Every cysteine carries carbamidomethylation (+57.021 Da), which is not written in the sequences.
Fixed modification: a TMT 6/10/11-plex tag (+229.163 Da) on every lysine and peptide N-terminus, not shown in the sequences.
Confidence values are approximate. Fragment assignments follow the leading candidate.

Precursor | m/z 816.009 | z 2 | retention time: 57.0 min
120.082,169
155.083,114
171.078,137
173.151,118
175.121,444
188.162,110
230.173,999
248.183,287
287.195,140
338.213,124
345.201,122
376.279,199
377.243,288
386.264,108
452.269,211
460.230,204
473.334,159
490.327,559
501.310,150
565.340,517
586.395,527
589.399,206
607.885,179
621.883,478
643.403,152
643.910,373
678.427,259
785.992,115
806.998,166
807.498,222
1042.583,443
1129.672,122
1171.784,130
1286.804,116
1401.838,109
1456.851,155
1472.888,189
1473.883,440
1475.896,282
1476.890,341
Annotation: 175.121 = y1; 1171.784 = y8; 586.395 = y8++; 1286.804 = y9; 643.910 = y9++; 345.201 = b1; 460.230 = b2; 501.310 = b5++; 1129.672 = b6; 565.340 = b6++; 621.883 = b7++; 678.427 = b8++; 806.998 = precursor-H2O++; 807.498 = precursor-NH3++; 230.173 = intact tag
Suggested sequence: DDKLAQLITR
Estimated confidence: very high, 99%
Lower-ranked matches: n/a
Molecular formula: C66[13C]8H129N17[15N]2O21 | Calculated monoisotopic mass: 1629.9820 Da | Matched intensity: 48% | Cleavages seen: 7 of 9 | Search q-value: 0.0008 | Neutral mass: 1630.003 Da | Order taken from the database: K3-A5

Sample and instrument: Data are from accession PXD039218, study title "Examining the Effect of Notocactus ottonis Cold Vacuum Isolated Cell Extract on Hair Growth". The sample: organism: Mus musculus; material: skin; treatment: vehicle (propylene glycol, ethanol, water); time: 1 week; fraction: 4. The protease used was trypsin. Mass spectrometer: Q Exactive. Fragmentation method: HCD.